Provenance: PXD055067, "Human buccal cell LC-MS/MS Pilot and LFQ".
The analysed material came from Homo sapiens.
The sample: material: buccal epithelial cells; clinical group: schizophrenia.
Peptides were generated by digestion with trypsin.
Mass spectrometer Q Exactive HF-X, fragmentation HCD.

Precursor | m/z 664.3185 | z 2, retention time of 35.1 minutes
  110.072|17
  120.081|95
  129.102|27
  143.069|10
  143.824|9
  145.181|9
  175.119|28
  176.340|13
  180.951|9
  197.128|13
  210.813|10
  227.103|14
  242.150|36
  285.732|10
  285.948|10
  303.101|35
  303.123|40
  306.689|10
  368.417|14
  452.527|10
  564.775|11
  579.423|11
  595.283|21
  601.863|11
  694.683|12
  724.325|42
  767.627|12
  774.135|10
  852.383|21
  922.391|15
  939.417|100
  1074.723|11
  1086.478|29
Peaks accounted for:
- y1, 175.119
- y4, 595.283
- y5, 724.325
- y6, 852.383
- y7, 939.417
- y8, 1086.478
- b3, 242.150
- y7-NH3, 922.391
- imm F, 120.081
Possible identities:
* AGLFSQEQYER: 99%
Theoretical neutral mass: 1326.6204 Da
Error: +1.5 ppm
Explained intensity: 53%
Cleavages seen: 6 of 10
Taxon: Homo sapiens
Residues the ladder does not order: A1-L3, Q8-E10